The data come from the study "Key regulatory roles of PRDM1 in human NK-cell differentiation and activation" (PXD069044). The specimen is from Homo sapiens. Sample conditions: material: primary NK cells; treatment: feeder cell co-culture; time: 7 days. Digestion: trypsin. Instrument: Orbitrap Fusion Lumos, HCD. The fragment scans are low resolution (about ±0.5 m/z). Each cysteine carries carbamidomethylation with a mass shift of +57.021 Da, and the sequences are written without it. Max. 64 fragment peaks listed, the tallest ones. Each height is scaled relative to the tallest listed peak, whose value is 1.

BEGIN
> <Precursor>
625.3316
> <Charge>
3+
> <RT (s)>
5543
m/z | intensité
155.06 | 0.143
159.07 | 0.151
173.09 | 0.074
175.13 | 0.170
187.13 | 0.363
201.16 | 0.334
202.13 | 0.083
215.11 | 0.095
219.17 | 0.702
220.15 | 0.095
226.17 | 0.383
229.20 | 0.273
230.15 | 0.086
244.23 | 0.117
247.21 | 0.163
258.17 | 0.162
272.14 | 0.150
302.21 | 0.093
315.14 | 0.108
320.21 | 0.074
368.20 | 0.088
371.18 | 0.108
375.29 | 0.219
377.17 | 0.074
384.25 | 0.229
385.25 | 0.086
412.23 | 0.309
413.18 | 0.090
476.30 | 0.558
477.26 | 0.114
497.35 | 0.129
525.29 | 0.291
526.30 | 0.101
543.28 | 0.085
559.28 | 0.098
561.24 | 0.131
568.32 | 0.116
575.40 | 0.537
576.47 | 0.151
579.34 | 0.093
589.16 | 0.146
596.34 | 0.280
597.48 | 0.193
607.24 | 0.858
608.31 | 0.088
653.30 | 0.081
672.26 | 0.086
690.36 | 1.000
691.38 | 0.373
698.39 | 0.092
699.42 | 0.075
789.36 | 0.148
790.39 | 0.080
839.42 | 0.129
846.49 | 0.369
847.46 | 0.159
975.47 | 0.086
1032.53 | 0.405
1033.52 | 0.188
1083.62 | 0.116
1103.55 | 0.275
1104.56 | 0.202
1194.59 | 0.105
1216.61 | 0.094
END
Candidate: FVPGAWLAGEGVDVTSLR
Match confidence: 99%
Other candidates: -
PTMs: none; Elemental formula: C86H132N22O25; Monoisotopic mass: 1872.9734 Da; Precursor error: -0.2 ppm; Intensity explained: 53%; Backbone bonds with an ion: 14 of 17; Protein's organism: Homo sapiens
What each peak is: 175.13 is y1, 375.29 is y3, 476.30 is y4, 575.40 is y5, 690.36 is y6, 789.36 is y7, 846.49 is y8, 975.47 is y9, 1032.53 is y10, 1103.55 is y11, 1216.61 is y12, 247.21 is b2, 173.09 is b3++, 201.16 is b4++, 229.20 is b2-H2O, 219.17 is a2, 543.28 is b11++ or y11-H2O++, 159.07 is W immonium, 477.26 is y4 M+1, 576.47 is y5 M+1, 691.38 is y6 M+1, 790.39 is y7 M+1, 847.46 is y8 M+1, 1033.52 is y10 M+1, 1104.56 is y11 M+1